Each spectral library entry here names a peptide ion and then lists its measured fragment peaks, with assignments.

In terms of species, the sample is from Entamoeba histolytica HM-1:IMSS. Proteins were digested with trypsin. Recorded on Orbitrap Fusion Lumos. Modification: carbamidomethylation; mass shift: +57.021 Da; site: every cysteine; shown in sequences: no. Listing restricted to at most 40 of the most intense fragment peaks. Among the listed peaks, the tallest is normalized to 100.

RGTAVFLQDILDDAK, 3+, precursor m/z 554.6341
BEGIN PEAKS
1. 632.3513 Th, 100 [b6]
2. 485.2833 Th, 61 [b5]
3. 789.3998 Th, 36 [y7]
4. 604.3563 Th, 33 [a6]
5. 561.2878 Th, 32 [y5]
6. 218.1501 Th, 25 [y2]
7. 745.4355 Th, 25 [b7]
8. 900.4300 Th, 22 [y8-NH3]
9. 457.2882 Th, 21 [a5]
10. 717.4407 Th, 18 [a7]
11. 448.2046 Th, 18 [y4]
12. 674.3719 Th, 17 [y6]
13. 917.4548 Th, 15 [y8]
14. 988.5204 Th, 15 [b9]
15. 762.3989 Th, 15
16. 245.0769 Th, 14
17. 386.2151 Th, 13 [b4]
18. 947.5273 Th, 12
19. 442.2774 Th, 12
20. 333.1770 Th, 11 [y3]
21. 201.1236 Th, 11 [y2-NH3]
22. 946.5267 Th, 10
23. 244.0931 Th, 9 [QD internal]
24. 572.3306 Th, 9
25. 344.1445 Th, 9 [LDD internal]
26. 316.1144 Th, 8
27. 229.1183 Th, 8 [DI internal]
28. 231.0618 Th, 8 [DD internal]
29. 235.1070 Th, 8
30. 761.8983 Th, 7
31. 233.1651 Th, 7
32. 175.1190 Th, 7
33. 1060.6182 Th, 7
34. 242.1505 Th, 7 [LQ internal]
35. 357.1767 Th, 7 [LQD internal]
36. 1059.6080 Th, 7
37. 217.0976 Th, 6
38. 360.1033 Th, 6
39. 217.0823 Th, 6
40. 435.2724 Th, 5
END PEAKS
Probability correct: 99%